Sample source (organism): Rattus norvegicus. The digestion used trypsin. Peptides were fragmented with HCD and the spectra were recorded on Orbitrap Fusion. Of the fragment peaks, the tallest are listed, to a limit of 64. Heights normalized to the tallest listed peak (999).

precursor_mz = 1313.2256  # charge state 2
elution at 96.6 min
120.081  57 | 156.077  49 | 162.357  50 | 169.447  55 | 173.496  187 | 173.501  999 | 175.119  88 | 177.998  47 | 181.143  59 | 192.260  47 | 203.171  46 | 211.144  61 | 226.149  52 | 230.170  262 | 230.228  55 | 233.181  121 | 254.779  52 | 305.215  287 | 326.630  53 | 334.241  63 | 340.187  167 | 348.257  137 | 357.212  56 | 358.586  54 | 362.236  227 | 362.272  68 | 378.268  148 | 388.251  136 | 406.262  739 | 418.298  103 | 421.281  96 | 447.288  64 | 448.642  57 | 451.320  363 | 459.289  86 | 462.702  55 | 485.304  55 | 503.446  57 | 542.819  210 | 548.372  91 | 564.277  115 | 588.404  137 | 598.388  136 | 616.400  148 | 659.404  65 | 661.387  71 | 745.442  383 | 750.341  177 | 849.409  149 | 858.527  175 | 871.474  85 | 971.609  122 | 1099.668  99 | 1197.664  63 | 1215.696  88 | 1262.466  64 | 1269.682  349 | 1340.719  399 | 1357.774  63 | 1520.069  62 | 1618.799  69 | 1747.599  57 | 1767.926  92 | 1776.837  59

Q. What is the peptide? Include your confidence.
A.
  [TMTpro]-TPIEILQADAPPIIVGEEYPR | almost certain

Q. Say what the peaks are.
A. 406.262 b(1), 1340.719 y(12), 745.442 b(4), 1269.682 y(11), 305.215 cleaved tag, 750.341 y(6), 858.527 b(5), 340.187 internal-PIE, 849.409 y(7), 616.400 b(3), 378.268 a(1), 588.404 a(3), 598.388 b(3)-18, 971.609 b(6), 564.277 y(4), 1099.668 b(7), 421.281 internal-PPII, 1767.926 y(16), 175.119 y(1), 485.304 b(2)-18

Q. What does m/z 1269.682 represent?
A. At m/z 1269.682: y(11), corresponding to the last 11 residues (PPIIVGEEYPR), charge 1+.

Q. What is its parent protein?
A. ubiquitinyl hydrolase 1 (Otud6b, A0A1W2Q6D9), residues 271 to 291 (not unique: other genes encoding it, 1).